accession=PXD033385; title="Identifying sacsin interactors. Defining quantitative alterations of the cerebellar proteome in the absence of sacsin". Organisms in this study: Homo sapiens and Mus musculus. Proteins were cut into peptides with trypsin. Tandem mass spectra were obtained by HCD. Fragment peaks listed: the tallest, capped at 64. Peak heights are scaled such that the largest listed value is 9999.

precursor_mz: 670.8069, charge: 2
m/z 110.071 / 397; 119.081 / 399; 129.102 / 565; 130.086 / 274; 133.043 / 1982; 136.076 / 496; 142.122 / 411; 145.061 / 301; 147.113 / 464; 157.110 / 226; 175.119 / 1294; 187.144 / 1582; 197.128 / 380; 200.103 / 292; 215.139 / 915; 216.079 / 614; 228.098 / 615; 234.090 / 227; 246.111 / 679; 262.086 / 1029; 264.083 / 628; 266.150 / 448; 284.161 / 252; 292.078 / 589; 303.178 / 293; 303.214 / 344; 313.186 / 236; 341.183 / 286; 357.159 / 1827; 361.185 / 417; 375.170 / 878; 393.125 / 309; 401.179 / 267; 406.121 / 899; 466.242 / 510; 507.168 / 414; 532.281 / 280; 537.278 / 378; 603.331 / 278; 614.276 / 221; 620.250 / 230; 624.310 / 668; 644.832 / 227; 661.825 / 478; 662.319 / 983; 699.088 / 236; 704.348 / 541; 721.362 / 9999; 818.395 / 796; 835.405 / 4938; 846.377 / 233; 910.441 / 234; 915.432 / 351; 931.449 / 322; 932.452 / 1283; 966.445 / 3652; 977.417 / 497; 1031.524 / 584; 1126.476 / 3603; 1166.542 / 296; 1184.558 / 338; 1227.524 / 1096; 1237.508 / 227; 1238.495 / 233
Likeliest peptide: ITC[Carbamidomethyl]MNPSAYQR 99%
Mods: carbamidomethylation on C3 | Calculated monoisotopic mass: 1339.6013 Da | Matched intensity: 72% | Cleavages seen: 10 of 10 | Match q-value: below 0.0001 | Order taken from the database: none
Fragment ions:
m/z 110.071 / 397 [n/a]; 119.081 / 399 [n/a]; 129.102 / 565 [n/a]; 130.086 / 274 [n/a]; 133.043 / 1982 [immonium C(cam)]; 136.076 / 496 [immonium Y]; 142.122 / 411 [n/a]; 145.061 / 301 [n/a]; 147.113 / 464 [n/a]; 157.110 / 226 [y1-H2O+]; 175.119 / 1294 [y1+]; 187.144 / 1582 [a2+]; 197.128 / 380 [b2-H2O+]; 200.103 / 292 [n/a]; 215.139 / 915 [b2+]; 216.079 / 614 [n/a]; 228.098 / 615 [n/a]; 234.090 / 227 [internal-TC[Carbamidomethyl]-CO]; 246.111 / 679 [n/a]; 262.086 / 1029 [internal-TC[Carbamidomethyl]]; 264.083 / 628 [internal-C[Carbamidomethyl]M-CO]; 266.150 / 448 [n/a]; 284.161 / 252 [n/a]; 292.078 / 589 [internal-C[Carbamidomethyl]M]; 303.178 / 293 [y2+]; 303.214 / 344 [n/a]; 313.186 / 236 [n/a]; 341.183 / 286 [n/a]; 357.159 / 1827 [b3-H2O+]; 361.185 / 417 [y6++]; 375.170 / 878 [b3+]; 393.125 / 309 [internal-TC[Carbamidomethyl]M]; 401.179 / 267 [n/a]; 406.121 / 899 [internal-C[Carbamidomethyl]MN]; 466.242 / 510 [y3+]; 507.168 / 414 [internal-TC[Carbamidomethyl]MN]; 532.281 / 280 [n/a]; 537.278 / 378 [y4+]; 603.331 / 278 [n/a]; 614.276 / 221 [n/a]; 620.250 / 230 [b5+]; 624.310 / 668 [y5+]; 644.832 / 227 [n/a]; 661.825 / 478 [n/a]; 662.319 / 983 [n/a]; 699.088 / 236 [n/a]; 704.348 / 541 [n/a]; 721.362 / 9999 [y6+]; 818.395 / 796 [n/a]; 835.405 / 4938 [y7+]; 846.377 / 233 [n/a]; 910.441 / 234 [n/a]; 915.432 / 351 [n/a]; 931.449 / 322 [n/a]; 932.452 / 1283 [n/a]; 966.445 / 3652 [y8+]; 977.417 / 497 [n/a]; 1031.524 / 584 [n/a]; 1126.476 / 3603 [y9+]; 1166.542 / 296 [n/a]; 1184.558 / 338 [n/a]; 1227.524 / 1096 [y10+]; 1237.508 / 227 [n/a]; 1238.495 / 233 [n/a]